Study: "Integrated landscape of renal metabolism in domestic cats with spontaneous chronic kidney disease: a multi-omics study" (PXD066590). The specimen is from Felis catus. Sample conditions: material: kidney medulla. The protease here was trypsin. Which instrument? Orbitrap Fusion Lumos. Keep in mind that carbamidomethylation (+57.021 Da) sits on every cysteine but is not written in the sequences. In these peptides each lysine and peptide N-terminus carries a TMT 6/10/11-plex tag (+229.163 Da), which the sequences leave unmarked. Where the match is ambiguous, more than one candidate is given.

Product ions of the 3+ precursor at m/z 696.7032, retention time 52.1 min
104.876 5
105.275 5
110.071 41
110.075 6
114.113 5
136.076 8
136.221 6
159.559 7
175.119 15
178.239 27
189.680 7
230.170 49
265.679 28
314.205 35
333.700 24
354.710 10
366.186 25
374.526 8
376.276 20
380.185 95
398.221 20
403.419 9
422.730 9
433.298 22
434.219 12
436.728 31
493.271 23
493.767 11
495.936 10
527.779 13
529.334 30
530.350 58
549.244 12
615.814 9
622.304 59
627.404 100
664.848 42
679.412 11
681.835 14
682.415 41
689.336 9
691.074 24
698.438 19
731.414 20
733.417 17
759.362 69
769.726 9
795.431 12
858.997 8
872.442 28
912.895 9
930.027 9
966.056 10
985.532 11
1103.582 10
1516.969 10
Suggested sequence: NYDHILSTGCAPPGK (0.99)
Modified residues: only the fixed ones; Molecular formula: C86[13C]8H148N22[15N]2O27S; Monoisotopic mass: 2087.0876 Da; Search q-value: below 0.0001; Measured neutral mass: 2087.088 Da; Residues the ladder does not order: N1-D3, S7-G9
Peak assignments:
m/z 110.07: immonium H
m/z 136.08: immonium Y
m/z 230.17: whole tag
m/z 265.68: y3²⁺
m/z 314.21: y4²⁺
m/z 376.28: y1
m/z 380.19: b4²⁺
m/z 433.30: y2
m/z 436.73: b5²⁺
m/z 493.27: b6²⁺
m/z 527.78: b7-H2O²⁺
m/z 530.35: y3
m/z 615.81: b9²⁺
m/z 622.30: b3
m/z 627.40: y4
m/z 698.44: y5
m/z 759.36: b4
m/z 872.44: b5
m/z 985.53: b6
m/z 1103.58: y9